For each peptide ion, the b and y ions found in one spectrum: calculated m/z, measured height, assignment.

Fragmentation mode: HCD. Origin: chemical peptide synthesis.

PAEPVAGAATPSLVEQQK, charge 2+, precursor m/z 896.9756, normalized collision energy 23
[147.113,2.1%] "y1+"
[169.097,10.4%] "b2+"
[275.171,3.9%] "y2+"
[298.140,44.1%] "b3+"
[395.193,4.3%] "b4+"
[403.230,4.5%] "y3+"
[494.261,19.5%] "b5+"
[532.273,11.7%] "y4+"
[565.298,41.6%] "b6+"
[622.320,10.5%] "b7+"
[631.341,6.6%] "y5+"
[650.349,1.1%] "y13++"
[693.357,21.2%] "b8+"
[744.425,1.8%] "y6+"
[748.409,100.0%] "y15++"
[764.394,22.8%] "b9+"
[812.931,22.8%] "y16++"
[831.457,1.0%] "y7+"
[848.449,3.3%] "y17++"
[865.441,35.7%] "b10+"
[928.510,59.5%] "y8+"
[1029.557,31.0%] "y9+"
[1100.595,30.4%] "y10+"
[1162.610,3.2%] "b13+"
[1171.632,11.6%] "y11+"
[1228.653,45.0%] "y12+"
[1261.679,5.7%] "b14+"
[1299.690,27.0%] "y13+"
[1390.721,2.6%] "b15+"
[1398.759,2.3%] "y14+"
[1495.812,23.5%] "y15+"
[1518.780,1.2%] "b16+"

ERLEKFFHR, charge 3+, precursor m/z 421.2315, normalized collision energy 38
[156.593,8.6%] "y2++"
[175.119,79.9%] "y1+"
[230.127,5.4%] "y3++"
[286.151,40.4%] "b2+"
[303.661,2.7%] "y4++"
[312.178,58.1%] "y2+"
[399.235,15.8%] "b3+"
[402.224,7.5%] "b6++"
[459.246,100.0%] "y3+"
[528.278,38.4%] "b4+"
[544.288,1.0%] "b8++"
[606.315,57.9%] "y4+"
[656.373,43.4%] "b5+"
[734.410,4.6%] "y5+"
[803.441,2.1%] "b6+"
[863.452,1.5%] "y6+"

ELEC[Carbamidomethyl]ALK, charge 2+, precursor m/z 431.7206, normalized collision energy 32
[147.113,100.0%] "y1+"
[260.197,49.3%] "y2+"
[331.234,39.6%] "y3+"
[491.265,65.3%] "y4+"
[620.307,90.9%] "y5+"

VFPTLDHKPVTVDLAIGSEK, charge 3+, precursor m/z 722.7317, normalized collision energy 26
[147.113,2.7%] "y1+"
[247.144,37.7%] "b2+"
[276.155,1.2%] "y2+"
[344.197,0.6%] "b3+"
[359.211,0.2%] "y7++"
[363.187,2.2%] "y3+"
[420.209,8.3%] "y4+"
[445.245,4.7%] "b4+"
[466.258,0.4%] "y9++"
[516.782,0.3%] "y10++"
[518.285,1.5%] "b9++"
[533.293,6.6%] "y5+"
[558.329,0.6%] "b5+"
[567.819,1.1%] "b10++"
[604.330,10.4%] "y6+"
[614.843,13.2%] "y12++"
[618.343,1.9%] "b11++"
[667.877,1.0%] "b12++"
[673.356,0.3%] "b6+"
[678.890,3.4%] "y13++"
[717.414,11.4%] "y7+"
[725.390,1.9%] "b13++"
[747.420,13.0%] "y14++"
[781.932,0.4%] "b14++"
[804.933,5.9%] "y15++"
[810.414,0.4%] "b7+"
[817.451,0.9%] "b15++"
[832.441,12.2%] "y8+"
[861.475,7.0%] "y16++"
[873.993,0.4%] "b16++"
[911.999,8.5%] "y17++"
[931.509,4.9%] "y9+"
[938.509,2.8%] "b8+"
[960.525,100.0%] "y18++"
[1010.541,0.3%] "b19++"
[1032.557,7.2%] "y10+"
[1034.060,2.6%] "y19++"
[1131.626,0.9%] "y11+"
[1228.678,13.1%] "y12+"
[1356.773,1.0%] "y13+"
[1493.832,0.9%] "y14+"

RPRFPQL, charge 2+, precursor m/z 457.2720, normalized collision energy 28
[132.102,22.5%] "y1+"
[254.161,19.7%] "b2+"
[260.160,5.8%] "y2+"
[279.169,6.6%] "b4++"
[327.695,26.0%] "b5++"
[357.213,45.2%] "y3+"
[379.221,5.7%] "y6++"
[391.725,46.2%] "b6++"
[410.262,10.2%] "b3+"
[504.282,15.3%] "y4+"
[557.331,11.4%] "b4+"
[654.383,9.5%] "b5+"
[660.383,11.8%] "y5+"
[757.436,100.0%] "y6+"

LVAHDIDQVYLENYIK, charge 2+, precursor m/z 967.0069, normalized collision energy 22
[147.113,3.6%] "y1+"
[260.197,10.7%] "y2+"
[421.256,25.5%] "b4+"
[423.260,5.0%] "y3+"
[536.283,20.0%] "b5+"
[537.303,20.4%] "y4+"
[649.367,29.8%] "b6+"
[666.346,14.6%] "y5+"
[755.880,9.3%] "b13++"
[764.394,40.5%] "b7+"
[779.430,15.3%] "y6+"
[825.412,62.5%] "y13++"
[837.412,22.2%] "b14++"
[860.931,100.0%] "y14++"
[892.452,18.2%] "b8+"
[893.954,5.6%] "b15++"
[910.465,3.6%] "y15++"
[942.493,33.6%] "y7+"
[991.521,38.3%] "b9+"
[1041.562,14.6%] "y8+"
[1154.584,12.8%] "b10+"
[1169.620,33.6%] "y9+"
[1267.668,12.3%] "b11+"
[1284.647,24.3%] "y10+"
[1396.711,12.7%] "b12+"
[1397.731,17.5%] "y11+"
[1512.758,16.3%] "y12+"

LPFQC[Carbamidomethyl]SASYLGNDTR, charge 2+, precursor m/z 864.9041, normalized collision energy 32
[175.119,10.9%] "y1+"
[211.144,32.0%] "b2+"
[276.167,100.0%] "y2+"
[358.213,12.9%] "b3+"
[391.194,5.2%] "y3+"
[486.271,15.4%] "b4+"
[505.237,7.6%] "y4+"
[562.258,43.1%] "y5+"
[646.302,4.6%] "b5+"
[675.342,31.1%] "y6+"
[686.302,4.0%] "y12++"
[733.334,2.8%] "b6+"
[759.836,2.7%] "y13++"
[804.371,2.1%] "b7+"
[808.362,42.8%] "y14++"
[838.405,29.3%] "y7+"
[925.437,54.8%] "y8+"
[996.474,41.7%] "y9+"
[1054.466,4.3%] "b9+"
[1083.506,69.5%] "y10+"
[1167.550,1.9%] "b10+"
[1243.537,99.1%] "y11+"
[1371.596,45.7%] "y12+"
[1453.642,2.6%] "b13+"
[1518.664,56.7%] "y13+"
[1615.717,5.6%] "y14+"

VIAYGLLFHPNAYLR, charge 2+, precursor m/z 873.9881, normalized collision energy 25
[175.119,10.0%] "y1+"
[213.160,14.3%] "b2+"
[284.197,16.3%] "b3+"
[288.203,2.3%] "y2+"
[447.260,2.6%] "b4+"
[451.266,2.4%] "y3+"
[504.282,18.4%] "b5+"
[565.809,9.3%] "y9++"
[617.366,25.3%] "b6+"
[622.351,7.7%] "y10++"
[650.862,20.4%] "y11++"
[730.450,18.7%] "b7+"
[732.393,42.3%] "y12++"
[733.399,100.0%] "y6+"
[767.912,83.7%] "y13++"
[824.454,12.7%] "y14++"
[870.458,97.9%] "y7+"
[877.518,16.6%] "b8+"
[1014.577,47.5%] "b9+"
[1017.526,73.4%] "y8+"
[1130.611,43.7%] "y9+"
[1243.695,11.0%] "y10+"
[1296.710,2.6%] "b12+"
[1300.716,34.9%] "y11+"
[1463.779,9.7%] "y12+"
[1534.817,13.0%] "y13+"
[1572.857,9.7%] "b14+"